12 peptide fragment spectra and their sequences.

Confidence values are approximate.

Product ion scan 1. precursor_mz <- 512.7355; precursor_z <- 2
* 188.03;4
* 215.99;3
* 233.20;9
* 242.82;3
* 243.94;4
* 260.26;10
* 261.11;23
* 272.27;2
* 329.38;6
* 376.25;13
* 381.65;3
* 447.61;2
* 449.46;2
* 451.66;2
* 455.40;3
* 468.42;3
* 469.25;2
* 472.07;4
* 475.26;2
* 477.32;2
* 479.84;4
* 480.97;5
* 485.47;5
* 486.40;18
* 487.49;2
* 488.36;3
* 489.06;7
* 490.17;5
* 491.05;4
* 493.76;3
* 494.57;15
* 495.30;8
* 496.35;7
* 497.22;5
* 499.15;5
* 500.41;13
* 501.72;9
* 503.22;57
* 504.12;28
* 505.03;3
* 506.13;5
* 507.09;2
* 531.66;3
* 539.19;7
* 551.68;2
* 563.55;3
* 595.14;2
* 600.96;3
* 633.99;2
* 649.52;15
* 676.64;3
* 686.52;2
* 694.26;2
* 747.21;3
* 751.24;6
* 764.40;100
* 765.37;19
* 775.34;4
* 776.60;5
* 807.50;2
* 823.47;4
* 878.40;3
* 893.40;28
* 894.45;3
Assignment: MEDYPELK
Assignment confidence: secure, 99%
Other candidates: -
Chemical formula: C45H69N9O16S; Measured neutral mass: 1023.456 Da; Residues whose order the peaks leave open: P5-E6
Peaks accounted for:
ion	m/z
a2	233.20
y2	260.26
b2	261.11
b3	376.25
y4-H2O	468.42
y4	486.40
y4+i	487.49
b4	539.19
y5	649.52
y6	764.40
b7	878.40
y7	893.40
y7+i	894.45

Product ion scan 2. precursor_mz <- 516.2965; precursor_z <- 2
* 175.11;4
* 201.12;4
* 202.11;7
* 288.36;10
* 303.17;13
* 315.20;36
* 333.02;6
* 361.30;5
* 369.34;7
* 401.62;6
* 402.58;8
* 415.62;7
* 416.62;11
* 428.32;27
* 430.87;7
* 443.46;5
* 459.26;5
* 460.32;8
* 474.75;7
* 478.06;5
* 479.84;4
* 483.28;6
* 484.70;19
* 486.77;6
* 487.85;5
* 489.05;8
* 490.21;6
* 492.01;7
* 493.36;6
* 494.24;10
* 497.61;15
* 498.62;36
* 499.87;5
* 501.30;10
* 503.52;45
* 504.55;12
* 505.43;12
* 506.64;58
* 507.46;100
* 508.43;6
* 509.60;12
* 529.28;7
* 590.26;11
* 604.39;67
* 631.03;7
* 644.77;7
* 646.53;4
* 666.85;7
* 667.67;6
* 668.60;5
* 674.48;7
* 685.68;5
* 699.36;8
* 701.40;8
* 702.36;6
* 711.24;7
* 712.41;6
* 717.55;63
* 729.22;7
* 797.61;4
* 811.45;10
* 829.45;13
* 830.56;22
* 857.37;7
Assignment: NSLLTSLQR
Assignment confidence: secure, 99%
Other candidates: -
Chemical formula: C43H78N14O15; Measured neutral mass: 1030.578 Da; Residues whose order the peaks leave open: N1-S2, S6-L7
Peaks accounted for:
ion	m/z
y1	175.11
b2	202.11
y2	303.17
b3	315.20
b4	428.32
y4	503.52
y4+i	504.55
p-H2O(2+)	507.46
b5	529.28
y5	604.39
y6	717.55
y7	830.56

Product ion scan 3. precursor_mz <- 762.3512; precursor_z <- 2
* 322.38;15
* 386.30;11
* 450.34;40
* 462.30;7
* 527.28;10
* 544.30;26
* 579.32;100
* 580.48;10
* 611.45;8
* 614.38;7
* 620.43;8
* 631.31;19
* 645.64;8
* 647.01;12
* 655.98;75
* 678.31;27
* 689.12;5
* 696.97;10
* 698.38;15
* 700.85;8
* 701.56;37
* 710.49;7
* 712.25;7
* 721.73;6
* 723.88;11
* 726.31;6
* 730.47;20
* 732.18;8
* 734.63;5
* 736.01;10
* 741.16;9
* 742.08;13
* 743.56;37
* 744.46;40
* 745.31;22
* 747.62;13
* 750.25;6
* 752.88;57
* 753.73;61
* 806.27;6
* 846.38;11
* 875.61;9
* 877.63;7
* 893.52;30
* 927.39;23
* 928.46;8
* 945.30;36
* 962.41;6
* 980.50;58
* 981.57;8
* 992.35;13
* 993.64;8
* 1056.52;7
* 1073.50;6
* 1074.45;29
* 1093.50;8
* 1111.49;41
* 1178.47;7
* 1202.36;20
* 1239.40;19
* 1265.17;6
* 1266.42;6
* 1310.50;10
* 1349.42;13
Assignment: NVAQMSQSVEQM[Oxidation]R
Assignment confidence: secure, 99%
Other candidates: -
Chemical formula: C59H102N20O23S2; Measured neutral mass: 1522.688 Da; Residues whose order the peaks leave open: N1-V2, Q7-S8
Peaks accounted for:
ion	m/z
y2	322.38
y3	450.34
b5-NH3	527.28
b5	544.30
y4	579.32
y4+i	580.48
y10-H2O(2+)	611.45
b6-NH3	614.38
y10(2+)	620.43
b6	631.31
y11-H2O(2+)	647.01
y11(2+)	655.98
y5	678.31
p-H2O(2+)	753.73
b8	846.38
y7	893.52
b9-H2O	927.39
b9	945.30
y8-H2O	962.41
y8	980.50
y8+i	981.57
b10-H2O	1056.52
b10	1074.45
y9-H2O	1093.50
y9	1111.49
b11	1202.36
y10	1239.40
y11	1310.50
b12	1349.42

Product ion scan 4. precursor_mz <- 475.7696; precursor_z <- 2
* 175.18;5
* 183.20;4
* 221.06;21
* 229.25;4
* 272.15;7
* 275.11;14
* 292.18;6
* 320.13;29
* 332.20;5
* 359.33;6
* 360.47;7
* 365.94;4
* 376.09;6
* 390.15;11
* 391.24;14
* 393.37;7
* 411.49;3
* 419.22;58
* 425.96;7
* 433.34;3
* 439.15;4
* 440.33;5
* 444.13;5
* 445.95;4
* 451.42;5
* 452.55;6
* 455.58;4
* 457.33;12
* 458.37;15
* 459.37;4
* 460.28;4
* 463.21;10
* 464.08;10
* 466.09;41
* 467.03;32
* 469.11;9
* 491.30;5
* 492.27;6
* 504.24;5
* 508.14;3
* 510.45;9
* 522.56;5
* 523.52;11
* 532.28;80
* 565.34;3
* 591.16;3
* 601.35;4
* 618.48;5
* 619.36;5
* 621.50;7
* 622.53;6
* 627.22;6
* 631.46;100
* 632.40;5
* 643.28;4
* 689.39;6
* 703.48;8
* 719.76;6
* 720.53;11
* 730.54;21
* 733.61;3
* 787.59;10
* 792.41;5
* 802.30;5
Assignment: YGVVISNAK
Assignment confidence: secure, 99%
Other candidates: -
Chemical formula: C43H71N11O13; Measured neutral mass: 949.525 Da; Residues whose order the peaks leave open: N7-K9
Peaks accounted for:
ion	m/z
b2	221.06
a3	292.18
b3	320.13
y3	332.20
a4	391.24
y4	419.22
y5	532.28
b6-H2O	601.35
b6	619.36
y6	631.46
y6+i	632.40
y7	730.54
y8	787.59

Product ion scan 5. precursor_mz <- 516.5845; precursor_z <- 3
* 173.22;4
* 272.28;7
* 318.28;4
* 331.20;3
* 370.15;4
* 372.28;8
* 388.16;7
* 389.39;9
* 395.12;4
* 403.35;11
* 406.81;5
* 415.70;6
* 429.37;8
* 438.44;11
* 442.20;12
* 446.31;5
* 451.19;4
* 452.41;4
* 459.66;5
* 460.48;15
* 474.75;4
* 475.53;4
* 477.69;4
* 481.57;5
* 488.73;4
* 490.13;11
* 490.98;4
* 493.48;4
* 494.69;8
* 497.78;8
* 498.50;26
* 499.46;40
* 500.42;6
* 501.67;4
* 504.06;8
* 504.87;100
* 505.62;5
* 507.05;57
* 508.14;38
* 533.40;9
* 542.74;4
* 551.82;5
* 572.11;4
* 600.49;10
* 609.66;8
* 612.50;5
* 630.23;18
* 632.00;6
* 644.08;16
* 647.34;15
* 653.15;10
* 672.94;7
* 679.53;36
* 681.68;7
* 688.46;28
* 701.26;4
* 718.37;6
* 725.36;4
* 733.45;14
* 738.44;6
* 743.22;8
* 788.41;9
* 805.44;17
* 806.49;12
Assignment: ATASGGNALSANSQNGK
Assignment confidence: secure, 99%
Other candidates: -
Chemical formula: C60H102N22O26; Measured neutral mass: 1546.732 Da; Residues whose order the peaks leave open: A1-T2, G6-A8, N15-K17
Peaks accounted for:
ion	m/z
b2	173.22
y3	318.28
b4	331.20
b5	388.16
y8(2+)	403.35
b11-H2O(2+)	442.20
y4	446.31
b12-H2O(2+)	499.46
y5	533.40
y13-H2O(2+)	600.49
b8	630.23
y14-H2O(2+)	644.08
y6	647.34
y14(2+)	653.15
y15-H2O(2+)	679.53
y15(2+)	688.46
y7	718.37
b9	743.22
y8-NH3	788.41
y8	805.44

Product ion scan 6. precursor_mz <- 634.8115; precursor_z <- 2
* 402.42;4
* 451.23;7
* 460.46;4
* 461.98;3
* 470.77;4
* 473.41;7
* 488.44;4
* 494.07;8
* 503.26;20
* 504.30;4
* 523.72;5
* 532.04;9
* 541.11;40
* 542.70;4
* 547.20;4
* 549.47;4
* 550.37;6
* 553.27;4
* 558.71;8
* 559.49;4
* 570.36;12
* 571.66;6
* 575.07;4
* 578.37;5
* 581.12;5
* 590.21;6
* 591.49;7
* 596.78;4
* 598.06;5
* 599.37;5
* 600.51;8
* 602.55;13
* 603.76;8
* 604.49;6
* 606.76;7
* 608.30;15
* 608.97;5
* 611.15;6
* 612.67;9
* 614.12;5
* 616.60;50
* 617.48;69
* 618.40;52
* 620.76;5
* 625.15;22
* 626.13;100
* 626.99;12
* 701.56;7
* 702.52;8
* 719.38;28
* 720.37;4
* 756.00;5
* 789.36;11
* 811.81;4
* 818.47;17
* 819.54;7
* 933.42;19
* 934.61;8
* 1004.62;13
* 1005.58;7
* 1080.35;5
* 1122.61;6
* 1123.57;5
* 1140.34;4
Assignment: STFDVTDNKNK
Assignment confidence: secure, 99%
Other candidates: -
Chemical formula: C53H85N15O21; Measured neutral mass: 1267.608 Da; Residues whose order the peaks leave open: S1-T2, T6-D7, N8-N10
Peaks accounted for:
ion	m/z
b4	451.23
y4	503.26
y4+i	504.30
y9(2+)	541.11
b5	550.37
p-H2O(2+)	626.13
y6	719.38
y6+i	720.37
y7	818.47
y7+i	819.54
y8	933.42
y8+i	934.61
b10	1122.61
b10+i	1123.57

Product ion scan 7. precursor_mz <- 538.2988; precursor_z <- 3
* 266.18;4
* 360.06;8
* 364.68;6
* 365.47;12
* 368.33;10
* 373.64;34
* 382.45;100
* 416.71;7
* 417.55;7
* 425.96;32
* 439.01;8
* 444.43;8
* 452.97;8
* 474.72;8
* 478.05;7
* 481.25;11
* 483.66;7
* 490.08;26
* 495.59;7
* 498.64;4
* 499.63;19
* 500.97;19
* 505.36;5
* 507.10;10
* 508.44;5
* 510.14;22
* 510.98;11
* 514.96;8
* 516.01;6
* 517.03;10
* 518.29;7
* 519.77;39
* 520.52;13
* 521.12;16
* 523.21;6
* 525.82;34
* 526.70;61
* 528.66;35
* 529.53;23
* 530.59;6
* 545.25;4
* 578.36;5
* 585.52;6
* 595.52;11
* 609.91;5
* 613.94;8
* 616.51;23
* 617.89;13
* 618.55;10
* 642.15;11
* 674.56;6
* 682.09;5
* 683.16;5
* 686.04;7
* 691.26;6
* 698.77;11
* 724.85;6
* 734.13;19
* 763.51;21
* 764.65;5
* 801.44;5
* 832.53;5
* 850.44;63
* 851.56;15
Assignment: KHSQNPASFATILAK
Assignment confidence: secure, 99%
Other candidates: -
Chemical formula: C72H117N21O21; Measured neutral mass: 1611.875 Da; Residues whose order the peaks leave open: K1-H2, S3-Q4, P6-F9, A10-T11, A14-K15
Peaks accounted for:
ion	m/z
b2	266.18
y7(2+) or b7(2+)	382.45
y8(2+) or b8(2+)	425.96
y4	444.43
b4	481.25
b9(2+)	499.63
y10-H2O(2+)	500.97
y10(2+)	510.14
b10-H2O(2+)	525.82
b11(2+)	585.52
b5	595.52
y6	616.51
b12(2+)	642.15
b13(2+)	698.77
b14(2+) or y14-H2O(2+)	734.13
y7 or b7	763.51
y8 or b8	850.44

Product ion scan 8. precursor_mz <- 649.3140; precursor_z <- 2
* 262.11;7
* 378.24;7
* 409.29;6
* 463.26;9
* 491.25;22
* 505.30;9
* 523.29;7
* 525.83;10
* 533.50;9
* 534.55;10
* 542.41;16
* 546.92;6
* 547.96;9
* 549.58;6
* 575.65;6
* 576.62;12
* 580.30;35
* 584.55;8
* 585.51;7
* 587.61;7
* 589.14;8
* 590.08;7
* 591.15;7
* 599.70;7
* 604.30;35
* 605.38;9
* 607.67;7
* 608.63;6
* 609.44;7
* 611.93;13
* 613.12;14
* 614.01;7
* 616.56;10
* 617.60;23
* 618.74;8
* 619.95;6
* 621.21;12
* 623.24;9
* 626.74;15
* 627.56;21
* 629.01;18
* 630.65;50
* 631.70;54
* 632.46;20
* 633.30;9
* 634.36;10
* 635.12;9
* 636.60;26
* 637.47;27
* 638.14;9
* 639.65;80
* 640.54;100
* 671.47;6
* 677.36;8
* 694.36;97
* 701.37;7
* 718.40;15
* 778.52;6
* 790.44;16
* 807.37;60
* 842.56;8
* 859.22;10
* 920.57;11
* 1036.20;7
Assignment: VDYIINGNM[Oxidation]SR
Assignment confidence: secure, 99%
Other candidates: -
Chemical formula: C54H88N16O19S; Measured neutral mass: 1296.613 Da; Residues whose order the peaks leave open: S10-R11
Peaks accounted for:
ion	m/z
y2	262.11
b3	378.24
y3	409.29
a4	463.26
b4	491.25
y4-H2O	505.30
y4	523.29
y9(2+)	542.41
y5	580.30
y10(2+)	599.70
b5	604.30
b5+i	605.38
p-H2O(2+)	640.54
y6-NH3	677.36
y6	694.36
b6-NH3	701.37
b6	718.40
y7	807.37
y8	920.57

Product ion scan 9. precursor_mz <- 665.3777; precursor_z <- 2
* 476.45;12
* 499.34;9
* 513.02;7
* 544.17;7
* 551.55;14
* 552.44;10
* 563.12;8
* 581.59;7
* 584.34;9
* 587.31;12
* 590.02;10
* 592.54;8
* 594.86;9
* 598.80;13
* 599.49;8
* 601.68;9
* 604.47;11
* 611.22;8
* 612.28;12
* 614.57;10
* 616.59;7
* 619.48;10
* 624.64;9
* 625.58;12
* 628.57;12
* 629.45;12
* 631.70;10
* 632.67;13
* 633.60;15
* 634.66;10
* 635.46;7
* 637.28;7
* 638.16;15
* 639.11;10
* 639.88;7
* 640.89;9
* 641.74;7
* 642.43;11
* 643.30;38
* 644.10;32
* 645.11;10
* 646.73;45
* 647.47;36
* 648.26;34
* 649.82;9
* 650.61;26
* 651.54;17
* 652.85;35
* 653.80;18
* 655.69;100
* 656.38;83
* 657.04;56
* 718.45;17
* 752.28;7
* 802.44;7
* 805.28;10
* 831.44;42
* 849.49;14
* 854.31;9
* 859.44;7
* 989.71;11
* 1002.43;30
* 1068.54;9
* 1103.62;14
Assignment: IINSALNQTLSR
Assignment confidence: secure, 99%
Other candidates: -
Chemical formula: C56H100N18O19; Measured neutral mass: 1328.741 Da; Residues whose order the peaks leave open: S4-A5, T9-L10, S11-R12
Peaks accounted for:
ion	m/z
y4	476.45
b5	499.34
y5-NH3	587.31
y5	604.47
b6	612.28
p-H2O(2+)	656.38
y6	718.45
y7	831.44
b8	854.31
y9	989.71
b10	1068.54
y10	1103.62

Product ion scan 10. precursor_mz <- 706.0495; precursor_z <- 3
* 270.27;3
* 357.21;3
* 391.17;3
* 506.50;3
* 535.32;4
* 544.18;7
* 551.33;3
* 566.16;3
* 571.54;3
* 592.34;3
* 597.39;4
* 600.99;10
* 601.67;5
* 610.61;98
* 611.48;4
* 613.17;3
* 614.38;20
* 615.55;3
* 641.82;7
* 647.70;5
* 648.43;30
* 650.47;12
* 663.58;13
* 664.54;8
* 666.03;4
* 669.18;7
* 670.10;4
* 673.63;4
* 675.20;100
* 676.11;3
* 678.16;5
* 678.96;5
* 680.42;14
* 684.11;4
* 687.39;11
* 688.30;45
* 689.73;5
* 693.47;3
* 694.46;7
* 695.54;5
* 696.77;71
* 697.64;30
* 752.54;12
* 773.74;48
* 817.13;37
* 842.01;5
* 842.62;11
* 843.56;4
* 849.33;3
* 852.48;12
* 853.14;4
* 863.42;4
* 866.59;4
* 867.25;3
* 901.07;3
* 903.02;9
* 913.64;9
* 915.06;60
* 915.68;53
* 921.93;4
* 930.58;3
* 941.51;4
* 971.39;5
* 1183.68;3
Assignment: SSLPSVFVVNPQTNKTELR
Assignment confidence: probable, 90%
Other candidates: -
Chemical formula: C93H154N26O30; Measured neutral mass: 2115.127 Da; Residues whose order the peaks leave open: S5-V6, F7-V8, N10-T13, N14-R19
Peaks accounted for:
ion	m/z
y10(2+)	600.99
y16(3+)	610.61
y17(3+)	648.43
y11(2+)	650.47
b13(2+)	678.96
y13(2+)	773.74
y15(2+)	866.59
y16(2+) or b17(2+)	915.06

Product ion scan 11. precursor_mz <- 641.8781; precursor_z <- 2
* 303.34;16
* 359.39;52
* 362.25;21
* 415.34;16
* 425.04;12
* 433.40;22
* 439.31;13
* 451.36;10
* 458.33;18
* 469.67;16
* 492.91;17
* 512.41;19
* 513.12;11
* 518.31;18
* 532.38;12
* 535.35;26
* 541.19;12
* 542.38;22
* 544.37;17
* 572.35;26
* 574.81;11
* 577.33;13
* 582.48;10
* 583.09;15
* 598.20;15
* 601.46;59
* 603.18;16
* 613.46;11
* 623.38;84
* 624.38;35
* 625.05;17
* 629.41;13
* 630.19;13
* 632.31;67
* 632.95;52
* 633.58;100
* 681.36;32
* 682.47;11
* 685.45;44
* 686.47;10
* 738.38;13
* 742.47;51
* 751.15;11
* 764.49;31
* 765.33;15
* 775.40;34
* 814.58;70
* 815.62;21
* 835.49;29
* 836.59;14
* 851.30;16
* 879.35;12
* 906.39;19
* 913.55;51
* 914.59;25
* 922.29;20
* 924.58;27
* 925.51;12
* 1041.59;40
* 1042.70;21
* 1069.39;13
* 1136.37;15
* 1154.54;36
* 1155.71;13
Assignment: KLQVELNVPSR
Assignment confidence: secure, 99%
Other candidates: -
Chemical formula: C56H99N17O17; Measured neutral mass: 1281.742 Da; Residues whose order the peaks leave open: P9-R11
Peaks accounted for:
ion	m/z
y3	359.39
b4-H2O	451.36
y4	458.33
y5	572.35
p-H2O(2+)	632.95
y6	685.45
y6+i	686.47
y7	814.58
y7+i	815.62
y8	913.55
y8+i	914.59
b8	924.58
b8+i	925.51
y9	1041.59
y9+i	1042.70
y10	1154.54
y10+i	1155.71

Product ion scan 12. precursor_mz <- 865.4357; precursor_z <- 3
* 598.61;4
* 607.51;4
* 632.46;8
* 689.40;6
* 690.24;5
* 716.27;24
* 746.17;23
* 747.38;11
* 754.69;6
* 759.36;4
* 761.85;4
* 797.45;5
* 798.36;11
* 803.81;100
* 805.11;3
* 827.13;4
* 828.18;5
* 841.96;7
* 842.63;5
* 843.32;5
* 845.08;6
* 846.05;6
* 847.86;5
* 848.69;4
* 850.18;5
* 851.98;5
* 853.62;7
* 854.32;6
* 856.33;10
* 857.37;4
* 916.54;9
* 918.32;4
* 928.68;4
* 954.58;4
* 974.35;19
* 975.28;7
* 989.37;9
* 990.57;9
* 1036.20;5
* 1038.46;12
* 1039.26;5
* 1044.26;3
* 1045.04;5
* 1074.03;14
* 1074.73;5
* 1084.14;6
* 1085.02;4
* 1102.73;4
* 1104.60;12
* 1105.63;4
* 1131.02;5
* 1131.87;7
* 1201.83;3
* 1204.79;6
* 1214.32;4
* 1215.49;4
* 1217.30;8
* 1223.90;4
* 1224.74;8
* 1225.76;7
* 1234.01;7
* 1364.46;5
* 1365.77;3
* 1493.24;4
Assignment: ADFDAKDLIDLFQQNLDLDKEK
Assignment confidence: secure, 99%
Other candidates: -
Chemical formula: C115H180N28O40; Measured neutral mass: 2593.285 Da; Residues whose order the peaks leave open: A1-D2, A5-D7, F12-E21
Peaks accounted for:
ion	m/z
y11(2+)	689.40
y18(3+)	716.27
y12(2+) or b7-NH3	746.17
y13(2+) or y20(3+)	803.81
y15(2+)	916.54
y8 or y16(2+)	974.35
b9	989.37
b18(2+) or y17(2+)	1038.46
y18(2+)	1074.03
b10	1104.60
b10+i	1105.63
y19(2+)	1131.02
y20(2+)	1204.79
b11	1217.30
b21(2+)	1224.74

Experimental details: The study's record names Bathymodiolus thermophilus and Bathymodiolus azoricus. Protein cleavage by trypsin. Fragment tolerance: 0.5 m/z.